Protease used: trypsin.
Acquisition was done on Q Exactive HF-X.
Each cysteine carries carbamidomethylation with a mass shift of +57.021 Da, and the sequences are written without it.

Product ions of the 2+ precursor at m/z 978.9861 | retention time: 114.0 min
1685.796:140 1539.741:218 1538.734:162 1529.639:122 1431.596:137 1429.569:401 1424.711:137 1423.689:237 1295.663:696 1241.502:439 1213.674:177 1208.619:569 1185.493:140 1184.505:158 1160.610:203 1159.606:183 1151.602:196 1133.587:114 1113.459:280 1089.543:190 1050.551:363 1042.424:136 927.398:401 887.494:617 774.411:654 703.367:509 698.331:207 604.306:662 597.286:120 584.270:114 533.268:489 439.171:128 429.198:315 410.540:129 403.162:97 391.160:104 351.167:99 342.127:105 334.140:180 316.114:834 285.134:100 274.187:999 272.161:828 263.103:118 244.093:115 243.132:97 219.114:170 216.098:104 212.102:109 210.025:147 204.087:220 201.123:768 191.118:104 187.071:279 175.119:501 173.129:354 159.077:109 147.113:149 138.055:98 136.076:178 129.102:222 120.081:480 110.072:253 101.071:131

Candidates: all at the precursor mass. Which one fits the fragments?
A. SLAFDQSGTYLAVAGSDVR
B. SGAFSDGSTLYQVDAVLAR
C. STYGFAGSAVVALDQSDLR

A, peptide SLAFDQSGTYLAVAGSDVR.

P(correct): 99%
What each peak is: 101.071 = imm. Q, 120.081 = imm. F, 136.076 = imm. Y, 159.077 = internal GT, 173.129 = a2, 175.119 = y1, 191.118 = internal AF-CO, 201.123 = b2, 216.098 = internal QS, 219.114 = internal AF, 244.093 = internal DQ, 263.103 = internal FD, 272.161 = b3, 274.187 = y2, 334.140 = internal AFD, 391.160 = internal FDQ, 533.268 = y5, 604.306 = y6, 703.367 = y7, 774.411 = y8, 887.494 = y9, 1050.551 = y10, 1133.587 = y11-H2O, 1151.602 = y11, 1208.619 = y12, 1295.663 = y13, 1424.711 = b14, 1538.734 = y15, 1539.741 = y15 isotope, 1685.796 = y16